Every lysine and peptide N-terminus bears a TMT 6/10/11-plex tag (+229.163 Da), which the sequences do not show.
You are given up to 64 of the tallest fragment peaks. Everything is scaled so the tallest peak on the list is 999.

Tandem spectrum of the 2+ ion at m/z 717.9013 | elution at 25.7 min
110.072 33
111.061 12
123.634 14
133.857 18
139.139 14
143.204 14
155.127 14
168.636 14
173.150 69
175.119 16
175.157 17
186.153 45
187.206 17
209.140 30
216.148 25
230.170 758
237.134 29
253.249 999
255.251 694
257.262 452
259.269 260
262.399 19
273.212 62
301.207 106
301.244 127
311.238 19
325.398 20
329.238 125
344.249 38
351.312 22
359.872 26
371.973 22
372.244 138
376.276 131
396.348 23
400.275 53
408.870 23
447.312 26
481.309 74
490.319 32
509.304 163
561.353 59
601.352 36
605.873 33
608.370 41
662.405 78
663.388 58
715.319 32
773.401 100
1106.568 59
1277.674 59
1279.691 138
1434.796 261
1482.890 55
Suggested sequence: VASNGDTANK (90%)
Calculated monoisotopic mass: 1433.7880 Da | Mass error: +0.0 ppm | Matched intensity: 31% | Bond coverage: 7 of 9 | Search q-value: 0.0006 | From protein: Methylthioribose-1-phosphate isomerase (KIW84_013725, A0A9D5BKZ2) | Organism: Pisum sativum | Precursor neutral mass: 1433.788 Da | Order not shown by the fragments: S3-N4, G5-D6
What each peak is:
y1: 376.28
y2: 490.32
y3: 561.35
y4: 662.41
y9: 1106.57
b1: 329.24
b2: 400.28
b4: 601.35
b6: 773.40
a1: 301.24
prec: 1434.80
whole tag: 230.17

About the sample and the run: Sample organism: Lathyrus oleraceus subsp. oleraceus. Recorded for this sample: material: seed protein isolate. Protein digestion was performed with trypsin. Run on Q Exactive.